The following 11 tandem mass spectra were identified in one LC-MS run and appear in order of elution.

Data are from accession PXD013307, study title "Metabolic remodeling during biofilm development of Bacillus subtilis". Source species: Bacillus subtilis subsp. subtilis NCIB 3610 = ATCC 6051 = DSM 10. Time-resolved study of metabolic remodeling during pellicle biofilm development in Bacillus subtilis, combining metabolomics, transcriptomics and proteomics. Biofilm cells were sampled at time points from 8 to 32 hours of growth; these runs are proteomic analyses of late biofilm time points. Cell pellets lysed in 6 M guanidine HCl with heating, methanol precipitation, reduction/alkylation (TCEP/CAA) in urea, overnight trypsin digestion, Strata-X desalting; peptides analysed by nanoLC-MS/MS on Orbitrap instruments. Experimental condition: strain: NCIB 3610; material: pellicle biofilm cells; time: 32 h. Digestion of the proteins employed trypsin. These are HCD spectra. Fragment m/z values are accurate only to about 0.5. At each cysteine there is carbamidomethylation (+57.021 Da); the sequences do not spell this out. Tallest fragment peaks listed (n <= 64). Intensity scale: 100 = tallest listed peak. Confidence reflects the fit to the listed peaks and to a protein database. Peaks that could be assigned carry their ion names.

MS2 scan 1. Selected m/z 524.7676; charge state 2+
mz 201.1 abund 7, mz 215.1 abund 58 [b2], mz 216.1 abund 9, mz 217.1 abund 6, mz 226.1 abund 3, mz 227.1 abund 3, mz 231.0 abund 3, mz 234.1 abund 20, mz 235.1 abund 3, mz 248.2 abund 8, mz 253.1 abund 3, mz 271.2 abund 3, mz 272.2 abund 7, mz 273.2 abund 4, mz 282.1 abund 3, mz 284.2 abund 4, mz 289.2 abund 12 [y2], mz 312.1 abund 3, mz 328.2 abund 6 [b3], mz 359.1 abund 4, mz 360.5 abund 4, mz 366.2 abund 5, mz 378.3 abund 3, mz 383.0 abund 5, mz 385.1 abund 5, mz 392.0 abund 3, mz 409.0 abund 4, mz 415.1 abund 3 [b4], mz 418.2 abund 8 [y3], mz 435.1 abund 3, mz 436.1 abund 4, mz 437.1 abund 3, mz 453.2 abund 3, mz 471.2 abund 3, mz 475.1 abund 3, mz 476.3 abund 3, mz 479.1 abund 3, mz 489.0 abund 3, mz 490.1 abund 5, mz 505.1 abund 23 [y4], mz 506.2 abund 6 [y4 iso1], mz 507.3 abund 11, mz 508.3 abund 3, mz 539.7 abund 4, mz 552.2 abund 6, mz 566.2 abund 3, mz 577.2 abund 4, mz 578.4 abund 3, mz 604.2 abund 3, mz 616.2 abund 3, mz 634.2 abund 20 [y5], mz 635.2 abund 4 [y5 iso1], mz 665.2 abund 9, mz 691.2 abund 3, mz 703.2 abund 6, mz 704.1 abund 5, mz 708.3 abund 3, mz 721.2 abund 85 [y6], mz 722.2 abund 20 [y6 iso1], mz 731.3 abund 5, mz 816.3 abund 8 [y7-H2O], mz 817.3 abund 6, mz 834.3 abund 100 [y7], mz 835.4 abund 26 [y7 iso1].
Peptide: TLLSESENR (confidence 99%)
Modifications: none
Elemental formula: C42H73N13O18
Mass error: +0.9 ppm
Bonds covered: 6 of 8
Observed mass: 1047.521 Da
Stretches of unproven order: T1-L2, N8-R9

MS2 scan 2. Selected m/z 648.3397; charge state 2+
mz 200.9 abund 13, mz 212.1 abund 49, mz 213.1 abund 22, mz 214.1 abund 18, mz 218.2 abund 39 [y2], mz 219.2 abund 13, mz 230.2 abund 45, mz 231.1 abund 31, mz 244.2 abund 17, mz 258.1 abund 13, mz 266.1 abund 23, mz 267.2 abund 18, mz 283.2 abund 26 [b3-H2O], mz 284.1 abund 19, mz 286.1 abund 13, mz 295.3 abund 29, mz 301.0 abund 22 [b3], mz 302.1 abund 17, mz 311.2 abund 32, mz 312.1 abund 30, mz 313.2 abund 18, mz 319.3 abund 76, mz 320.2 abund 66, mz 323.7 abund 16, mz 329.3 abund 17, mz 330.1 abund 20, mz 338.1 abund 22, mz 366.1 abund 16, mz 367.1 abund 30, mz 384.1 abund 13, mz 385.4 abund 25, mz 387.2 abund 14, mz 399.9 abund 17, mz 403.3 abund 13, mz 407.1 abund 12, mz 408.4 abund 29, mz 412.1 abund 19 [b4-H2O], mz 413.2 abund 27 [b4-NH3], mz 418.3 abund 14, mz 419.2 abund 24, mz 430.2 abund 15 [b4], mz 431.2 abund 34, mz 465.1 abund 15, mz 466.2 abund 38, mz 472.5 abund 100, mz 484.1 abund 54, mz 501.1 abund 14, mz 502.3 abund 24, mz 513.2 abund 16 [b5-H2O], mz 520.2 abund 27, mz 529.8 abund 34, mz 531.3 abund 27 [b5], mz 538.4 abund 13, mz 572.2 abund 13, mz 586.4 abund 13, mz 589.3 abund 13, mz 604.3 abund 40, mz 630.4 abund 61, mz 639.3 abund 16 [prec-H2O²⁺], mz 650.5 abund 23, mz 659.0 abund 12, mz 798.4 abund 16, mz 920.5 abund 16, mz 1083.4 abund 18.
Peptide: RGSETLRDYAK (confidence 90%)
Modifications: none
Elemental formula: C54H90N18O19
Mass error: +1.5 ppm
Bonds covered: 4 of 10
Observed mass: 1294.665 Da
Stretches of unproven order: R1-S3, L6-Y9, A10-K11

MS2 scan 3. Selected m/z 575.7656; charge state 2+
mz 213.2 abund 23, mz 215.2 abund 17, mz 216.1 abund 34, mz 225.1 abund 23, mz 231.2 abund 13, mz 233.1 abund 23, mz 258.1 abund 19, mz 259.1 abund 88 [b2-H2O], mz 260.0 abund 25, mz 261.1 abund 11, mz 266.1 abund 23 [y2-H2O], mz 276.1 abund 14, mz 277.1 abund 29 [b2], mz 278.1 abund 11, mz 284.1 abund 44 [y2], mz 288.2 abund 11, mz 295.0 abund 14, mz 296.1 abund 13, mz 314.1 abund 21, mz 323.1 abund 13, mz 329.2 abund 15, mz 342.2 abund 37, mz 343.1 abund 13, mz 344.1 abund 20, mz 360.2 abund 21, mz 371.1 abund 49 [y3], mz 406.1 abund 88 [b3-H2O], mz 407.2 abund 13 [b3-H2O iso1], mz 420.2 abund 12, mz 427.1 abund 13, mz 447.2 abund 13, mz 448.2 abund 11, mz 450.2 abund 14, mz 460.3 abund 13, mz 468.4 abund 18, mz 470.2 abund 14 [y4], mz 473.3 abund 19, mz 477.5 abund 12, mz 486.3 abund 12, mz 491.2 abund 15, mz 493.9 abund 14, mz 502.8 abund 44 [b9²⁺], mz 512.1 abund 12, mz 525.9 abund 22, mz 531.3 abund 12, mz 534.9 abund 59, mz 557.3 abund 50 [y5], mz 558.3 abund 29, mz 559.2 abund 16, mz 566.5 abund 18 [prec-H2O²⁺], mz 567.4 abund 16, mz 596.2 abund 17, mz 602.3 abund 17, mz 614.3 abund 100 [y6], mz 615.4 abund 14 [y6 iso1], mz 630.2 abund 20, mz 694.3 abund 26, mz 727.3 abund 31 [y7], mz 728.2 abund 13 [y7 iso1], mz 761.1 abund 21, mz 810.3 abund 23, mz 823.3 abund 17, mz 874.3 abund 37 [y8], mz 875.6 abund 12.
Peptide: EM[Oxidation]M[Oxidation]LGSVSHK (confidence 99%)
Modifications: oxidation on M2 and oxidation on M3
Elemental formula: C46H79N13O17S2
Mass error: +0.7 ppm
Bonds covered: 8 of 9
Observed mass: 1149.517 Da
Stretches of unproven order: E1-M2

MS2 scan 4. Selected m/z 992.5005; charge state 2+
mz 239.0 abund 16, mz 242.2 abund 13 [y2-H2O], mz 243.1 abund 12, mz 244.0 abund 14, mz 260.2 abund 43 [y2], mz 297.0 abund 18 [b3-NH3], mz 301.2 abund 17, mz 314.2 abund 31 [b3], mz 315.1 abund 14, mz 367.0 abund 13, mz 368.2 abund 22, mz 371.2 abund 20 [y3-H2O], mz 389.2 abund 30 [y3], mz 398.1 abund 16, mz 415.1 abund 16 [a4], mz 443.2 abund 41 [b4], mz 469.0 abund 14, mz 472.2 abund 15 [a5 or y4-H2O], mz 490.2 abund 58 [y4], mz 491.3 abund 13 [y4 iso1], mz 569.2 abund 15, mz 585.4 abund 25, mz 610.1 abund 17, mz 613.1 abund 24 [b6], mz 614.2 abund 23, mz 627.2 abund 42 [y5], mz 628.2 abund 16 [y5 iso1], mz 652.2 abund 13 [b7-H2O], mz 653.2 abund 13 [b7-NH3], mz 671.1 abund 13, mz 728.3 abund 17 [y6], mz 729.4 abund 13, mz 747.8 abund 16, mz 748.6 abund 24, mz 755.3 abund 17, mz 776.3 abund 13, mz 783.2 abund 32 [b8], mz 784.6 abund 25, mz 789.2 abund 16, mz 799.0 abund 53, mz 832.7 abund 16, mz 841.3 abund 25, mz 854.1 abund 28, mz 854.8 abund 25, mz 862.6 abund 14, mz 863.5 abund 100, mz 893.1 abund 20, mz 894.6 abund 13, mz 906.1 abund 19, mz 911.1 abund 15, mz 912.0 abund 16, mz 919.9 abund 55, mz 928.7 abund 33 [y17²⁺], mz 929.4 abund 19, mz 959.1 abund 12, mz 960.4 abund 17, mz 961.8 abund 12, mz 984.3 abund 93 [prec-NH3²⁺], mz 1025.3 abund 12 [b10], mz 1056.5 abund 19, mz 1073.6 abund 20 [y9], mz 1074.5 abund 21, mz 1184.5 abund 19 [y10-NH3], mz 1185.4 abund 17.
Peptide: KANEGLGLQNCATHTEIK (confidence 99%)
Modifications: only the fixed ones
Elemental formula: C82H138N26O29S
Mass error: +1.0 ppm
Bonds covered: 12 of 17
Observed mass: 1982.986 Da
Stretches of unproven order: A2-N3, G5-L6, G7-L8, C11-A12, I17-K18

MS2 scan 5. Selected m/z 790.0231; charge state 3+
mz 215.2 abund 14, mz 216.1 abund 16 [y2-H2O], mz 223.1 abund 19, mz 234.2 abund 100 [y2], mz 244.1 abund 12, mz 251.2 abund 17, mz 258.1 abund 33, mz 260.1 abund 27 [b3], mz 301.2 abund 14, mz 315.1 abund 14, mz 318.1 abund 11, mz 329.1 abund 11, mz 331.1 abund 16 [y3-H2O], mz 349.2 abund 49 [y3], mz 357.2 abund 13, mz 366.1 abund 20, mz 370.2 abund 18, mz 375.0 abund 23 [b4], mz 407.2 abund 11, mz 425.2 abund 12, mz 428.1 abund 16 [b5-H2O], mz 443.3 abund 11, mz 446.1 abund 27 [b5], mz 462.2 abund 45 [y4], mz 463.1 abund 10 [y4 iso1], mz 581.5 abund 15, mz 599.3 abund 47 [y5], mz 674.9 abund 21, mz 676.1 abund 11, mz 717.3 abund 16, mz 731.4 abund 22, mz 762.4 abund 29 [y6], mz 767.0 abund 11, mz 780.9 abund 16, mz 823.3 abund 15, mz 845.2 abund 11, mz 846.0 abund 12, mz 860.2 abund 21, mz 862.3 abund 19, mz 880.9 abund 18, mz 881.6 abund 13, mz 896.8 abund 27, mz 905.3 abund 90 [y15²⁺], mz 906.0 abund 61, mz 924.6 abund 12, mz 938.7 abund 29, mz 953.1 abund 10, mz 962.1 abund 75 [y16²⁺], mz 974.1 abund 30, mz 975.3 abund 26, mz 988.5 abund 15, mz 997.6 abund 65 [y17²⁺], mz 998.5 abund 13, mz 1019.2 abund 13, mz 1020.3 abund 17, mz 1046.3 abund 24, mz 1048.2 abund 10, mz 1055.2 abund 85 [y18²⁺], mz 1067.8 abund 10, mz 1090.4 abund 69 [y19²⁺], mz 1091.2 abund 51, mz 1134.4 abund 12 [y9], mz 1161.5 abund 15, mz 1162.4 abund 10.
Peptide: GMADAISYRGPDDEQYHIDSK (confidence 99%)
Modifications: none
Elemental formula: C100H150N28O37S
Mass error: +1.6 ppm
Bonds covered: 11 of 20
Observed mass: 2367.047 Da
Stretches of unproven order: G1-M2, S7-D12, D13-Q15, S20-K21

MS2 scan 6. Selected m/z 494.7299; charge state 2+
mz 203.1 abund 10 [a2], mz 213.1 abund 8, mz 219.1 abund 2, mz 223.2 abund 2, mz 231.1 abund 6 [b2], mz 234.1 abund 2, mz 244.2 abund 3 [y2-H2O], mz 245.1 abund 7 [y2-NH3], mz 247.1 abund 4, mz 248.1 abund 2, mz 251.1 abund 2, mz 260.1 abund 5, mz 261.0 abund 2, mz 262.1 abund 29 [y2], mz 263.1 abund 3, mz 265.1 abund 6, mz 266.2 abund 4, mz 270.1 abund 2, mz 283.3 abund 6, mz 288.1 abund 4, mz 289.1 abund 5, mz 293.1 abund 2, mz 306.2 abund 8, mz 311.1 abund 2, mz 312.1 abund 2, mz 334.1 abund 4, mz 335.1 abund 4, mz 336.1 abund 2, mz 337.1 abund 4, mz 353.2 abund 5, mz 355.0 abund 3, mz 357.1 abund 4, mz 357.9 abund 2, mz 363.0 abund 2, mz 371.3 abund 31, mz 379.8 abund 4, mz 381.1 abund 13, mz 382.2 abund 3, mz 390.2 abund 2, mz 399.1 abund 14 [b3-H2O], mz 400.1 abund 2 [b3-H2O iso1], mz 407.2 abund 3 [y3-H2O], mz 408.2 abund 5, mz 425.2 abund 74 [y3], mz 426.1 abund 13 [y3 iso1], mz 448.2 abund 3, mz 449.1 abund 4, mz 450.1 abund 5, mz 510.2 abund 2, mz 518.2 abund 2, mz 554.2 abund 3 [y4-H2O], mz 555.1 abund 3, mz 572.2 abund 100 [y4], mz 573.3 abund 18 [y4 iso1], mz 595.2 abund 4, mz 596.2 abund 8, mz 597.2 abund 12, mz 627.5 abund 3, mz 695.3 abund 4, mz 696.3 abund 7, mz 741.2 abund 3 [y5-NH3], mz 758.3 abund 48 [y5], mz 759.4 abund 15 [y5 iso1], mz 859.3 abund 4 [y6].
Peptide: ETWFYSR (confidence 99%)
Modifications: none
Elemental formula: C47H61N11O13
Mass error: +0.2 ppm
Bonds covered: 5 of 6
Observed mass: 987.445 Da
Stretches of unproven order: S6-R7

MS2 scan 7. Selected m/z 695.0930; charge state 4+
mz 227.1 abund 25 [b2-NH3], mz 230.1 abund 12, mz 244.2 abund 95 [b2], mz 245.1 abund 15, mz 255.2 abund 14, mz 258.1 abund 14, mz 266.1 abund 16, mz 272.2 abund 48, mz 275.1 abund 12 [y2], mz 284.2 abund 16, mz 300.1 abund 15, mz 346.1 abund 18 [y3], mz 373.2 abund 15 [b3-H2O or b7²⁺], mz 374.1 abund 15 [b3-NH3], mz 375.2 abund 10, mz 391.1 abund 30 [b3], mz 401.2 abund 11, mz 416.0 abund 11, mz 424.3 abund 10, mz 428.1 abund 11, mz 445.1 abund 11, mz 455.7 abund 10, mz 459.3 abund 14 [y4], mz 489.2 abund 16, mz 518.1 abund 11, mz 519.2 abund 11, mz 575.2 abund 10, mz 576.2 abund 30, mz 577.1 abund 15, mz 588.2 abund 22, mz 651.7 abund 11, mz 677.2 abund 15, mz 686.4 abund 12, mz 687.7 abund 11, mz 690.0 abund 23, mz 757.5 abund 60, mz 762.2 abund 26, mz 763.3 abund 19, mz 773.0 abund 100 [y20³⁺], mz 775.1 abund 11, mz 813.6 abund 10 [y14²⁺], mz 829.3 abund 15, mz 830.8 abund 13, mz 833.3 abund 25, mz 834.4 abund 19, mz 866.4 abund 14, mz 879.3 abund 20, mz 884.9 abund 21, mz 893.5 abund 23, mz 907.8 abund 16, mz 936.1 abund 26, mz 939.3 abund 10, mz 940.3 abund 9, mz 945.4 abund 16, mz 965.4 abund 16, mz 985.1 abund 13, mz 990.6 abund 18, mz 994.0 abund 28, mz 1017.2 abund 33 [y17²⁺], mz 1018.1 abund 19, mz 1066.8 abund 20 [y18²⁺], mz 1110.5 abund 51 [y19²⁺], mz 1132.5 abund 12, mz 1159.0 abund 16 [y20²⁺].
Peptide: DQFAPSVYDENHPIGEIYQDIAKK (confidence 90%)
Modifications: none
Elemental formula: C125H185N31O41
Mass error: +3.0 ppm
Bonds covered: 10 of 23
Observed mass: 2776.343 Da
Stretches of unproven order: D1-Q2, Y8-E10, N11-D20

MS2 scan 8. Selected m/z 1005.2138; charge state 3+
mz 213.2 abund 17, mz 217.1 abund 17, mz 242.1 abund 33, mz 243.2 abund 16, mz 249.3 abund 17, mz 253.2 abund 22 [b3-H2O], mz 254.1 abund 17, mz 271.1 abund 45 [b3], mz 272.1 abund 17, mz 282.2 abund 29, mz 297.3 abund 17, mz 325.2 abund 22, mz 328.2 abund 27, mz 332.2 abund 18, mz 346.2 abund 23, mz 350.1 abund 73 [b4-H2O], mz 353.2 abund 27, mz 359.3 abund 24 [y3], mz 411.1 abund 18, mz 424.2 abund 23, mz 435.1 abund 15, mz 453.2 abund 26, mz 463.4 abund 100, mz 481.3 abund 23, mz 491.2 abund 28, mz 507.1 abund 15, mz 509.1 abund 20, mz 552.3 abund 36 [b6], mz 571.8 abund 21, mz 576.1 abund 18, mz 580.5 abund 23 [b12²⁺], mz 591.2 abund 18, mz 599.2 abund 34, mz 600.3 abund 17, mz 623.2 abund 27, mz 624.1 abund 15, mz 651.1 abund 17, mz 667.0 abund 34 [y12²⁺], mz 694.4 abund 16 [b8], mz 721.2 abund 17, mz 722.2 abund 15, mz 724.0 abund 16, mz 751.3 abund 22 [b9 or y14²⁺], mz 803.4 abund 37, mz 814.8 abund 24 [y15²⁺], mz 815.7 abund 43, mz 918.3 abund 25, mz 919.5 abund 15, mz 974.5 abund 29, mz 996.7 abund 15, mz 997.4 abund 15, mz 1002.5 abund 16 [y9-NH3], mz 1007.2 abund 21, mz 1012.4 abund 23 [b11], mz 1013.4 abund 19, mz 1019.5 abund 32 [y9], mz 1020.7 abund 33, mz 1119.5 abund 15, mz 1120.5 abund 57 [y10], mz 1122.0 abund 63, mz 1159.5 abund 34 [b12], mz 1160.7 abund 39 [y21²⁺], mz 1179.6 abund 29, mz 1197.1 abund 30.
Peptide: KAAPALAAGCTFIIKPAPDTPLSAYELAR (confidence 99%)
Modifications: only the fixed ones
Elemental formula: C137H221N35O39S
Mass error: +3.0 ppm
Bonds covered: 10 of 28
Observed mass: 3012.620 Da
Stretches of unproven order: K1-A3, P4-L6, G9-T11, K15-A17, P18-D19, P21-E26, L27-R29

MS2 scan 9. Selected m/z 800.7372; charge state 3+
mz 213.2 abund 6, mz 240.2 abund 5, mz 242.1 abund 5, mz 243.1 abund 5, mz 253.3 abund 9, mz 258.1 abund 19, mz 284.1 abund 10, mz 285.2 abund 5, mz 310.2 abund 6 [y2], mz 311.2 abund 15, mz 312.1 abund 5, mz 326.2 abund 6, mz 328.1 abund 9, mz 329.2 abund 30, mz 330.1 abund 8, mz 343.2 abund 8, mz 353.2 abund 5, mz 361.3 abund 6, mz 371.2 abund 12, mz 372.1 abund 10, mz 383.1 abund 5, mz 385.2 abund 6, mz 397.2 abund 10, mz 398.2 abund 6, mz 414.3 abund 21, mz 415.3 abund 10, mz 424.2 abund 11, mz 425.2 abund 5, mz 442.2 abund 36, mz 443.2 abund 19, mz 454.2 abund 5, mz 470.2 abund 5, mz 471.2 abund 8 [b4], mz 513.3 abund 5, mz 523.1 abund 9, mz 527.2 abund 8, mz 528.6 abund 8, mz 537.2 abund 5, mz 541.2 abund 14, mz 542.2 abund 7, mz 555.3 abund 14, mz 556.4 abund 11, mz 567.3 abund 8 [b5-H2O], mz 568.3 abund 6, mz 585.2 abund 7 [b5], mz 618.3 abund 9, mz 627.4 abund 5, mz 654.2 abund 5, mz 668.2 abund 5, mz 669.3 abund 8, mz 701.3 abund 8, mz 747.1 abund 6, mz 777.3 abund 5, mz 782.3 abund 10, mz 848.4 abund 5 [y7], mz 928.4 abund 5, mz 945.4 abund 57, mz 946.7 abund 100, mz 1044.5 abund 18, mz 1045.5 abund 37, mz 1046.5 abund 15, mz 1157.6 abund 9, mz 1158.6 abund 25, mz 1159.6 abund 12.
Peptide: IEEVNYGSQSGEATSALQLLYK (confidence 90%)
Modifications: none
Elemental formula: C105H166N26O38
Mass error: +1.7 ppm
Bonds covered: 4 of 21
Observed mass: 2399.190 Da
Stretches of unproven order: I1-V4, Y6-S15, A16-L20, Y21-K22

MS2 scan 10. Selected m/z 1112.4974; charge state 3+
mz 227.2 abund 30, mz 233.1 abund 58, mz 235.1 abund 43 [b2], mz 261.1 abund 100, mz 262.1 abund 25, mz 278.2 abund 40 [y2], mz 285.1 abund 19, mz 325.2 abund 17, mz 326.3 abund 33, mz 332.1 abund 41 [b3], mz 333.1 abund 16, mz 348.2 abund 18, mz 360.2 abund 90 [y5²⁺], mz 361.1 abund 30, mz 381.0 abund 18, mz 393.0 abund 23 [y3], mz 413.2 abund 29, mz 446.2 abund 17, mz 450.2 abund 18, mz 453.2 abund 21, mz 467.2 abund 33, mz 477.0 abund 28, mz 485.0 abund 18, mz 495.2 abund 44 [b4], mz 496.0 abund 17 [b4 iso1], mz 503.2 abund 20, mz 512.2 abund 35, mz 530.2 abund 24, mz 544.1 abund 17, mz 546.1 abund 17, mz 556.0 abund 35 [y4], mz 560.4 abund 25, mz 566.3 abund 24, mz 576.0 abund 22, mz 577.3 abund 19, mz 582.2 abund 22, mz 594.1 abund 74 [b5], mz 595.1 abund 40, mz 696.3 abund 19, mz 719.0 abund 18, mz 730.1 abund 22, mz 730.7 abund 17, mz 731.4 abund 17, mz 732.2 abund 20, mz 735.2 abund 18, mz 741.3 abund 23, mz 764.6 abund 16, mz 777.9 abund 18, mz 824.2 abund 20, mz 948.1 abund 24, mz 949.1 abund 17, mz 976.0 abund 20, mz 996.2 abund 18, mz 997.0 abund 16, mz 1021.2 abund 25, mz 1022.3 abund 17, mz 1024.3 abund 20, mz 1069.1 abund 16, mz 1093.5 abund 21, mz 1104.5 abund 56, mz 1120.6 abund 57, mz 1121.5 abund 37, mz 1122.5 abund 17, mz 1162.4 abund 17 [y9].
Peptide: SM[Oxidation]PYVPPMPNLQENVYPEADVNDYYDMK (confidence 90%)
Modifications: oxidation on M2
Elemental formula: C148H215N33O49S3
Mass error: +5.8 ppm
Bonds covered: 9 of 27
Observed mass: 3334.470 Da
Stretches of unproven order: S1-M2, P6-A19, D20-D23, M27-K28

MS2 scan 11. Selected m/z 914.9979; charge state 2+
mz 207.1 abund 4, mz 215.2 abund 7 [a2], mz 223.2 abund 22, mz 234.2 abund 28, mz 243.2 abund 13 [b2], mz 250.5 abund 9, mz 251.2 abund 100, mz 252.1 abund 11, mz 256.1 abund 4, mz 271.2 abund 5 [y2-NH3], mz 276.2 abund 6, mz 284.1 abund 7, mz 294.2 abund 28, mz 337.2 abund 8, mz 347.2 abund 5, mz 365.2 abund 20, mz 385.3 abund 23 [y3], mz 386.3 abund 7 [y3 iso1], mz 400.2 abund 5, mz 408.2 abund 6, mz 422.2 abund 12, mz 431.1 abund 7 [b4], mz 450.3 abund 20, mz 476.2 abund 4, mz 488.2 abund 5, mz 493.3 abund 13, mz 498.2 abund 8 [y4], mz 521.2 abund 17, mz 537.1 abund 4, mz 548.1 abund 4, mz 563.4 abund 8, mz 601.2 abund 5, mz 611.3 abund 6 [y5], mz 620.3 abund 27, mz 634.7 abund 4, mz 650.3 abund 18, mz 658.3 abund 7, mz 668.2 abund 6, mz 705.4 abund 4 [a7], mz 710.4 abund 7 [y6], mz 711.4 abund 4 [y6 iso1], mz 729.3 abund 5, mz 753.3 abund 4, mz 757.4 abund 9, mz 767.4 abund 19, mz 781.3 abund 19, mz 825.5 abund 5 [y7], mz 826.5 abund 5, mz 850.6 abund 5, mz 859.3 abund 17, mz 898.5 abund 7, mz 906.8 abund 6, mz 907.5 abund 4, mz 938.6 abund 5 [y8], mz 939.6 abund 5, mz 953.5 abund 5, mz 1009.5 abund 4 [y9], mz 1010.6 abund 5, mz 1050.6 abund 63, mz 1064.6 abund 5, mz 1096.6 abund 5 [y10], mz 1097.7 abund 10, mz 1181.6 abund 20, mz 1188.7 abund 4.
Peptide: LEMGSSQSALDVLLPLR (confidence 90%)
Modifications: none
Elemental formula: C79H137N21O26S
Mass error: +2.6 ppm
Bonds covered: 10 of 16
Observed mass: 1827.981 Da
Stretches of unproven order: L1-E2, M3-G4, S5-Q7, P15-R17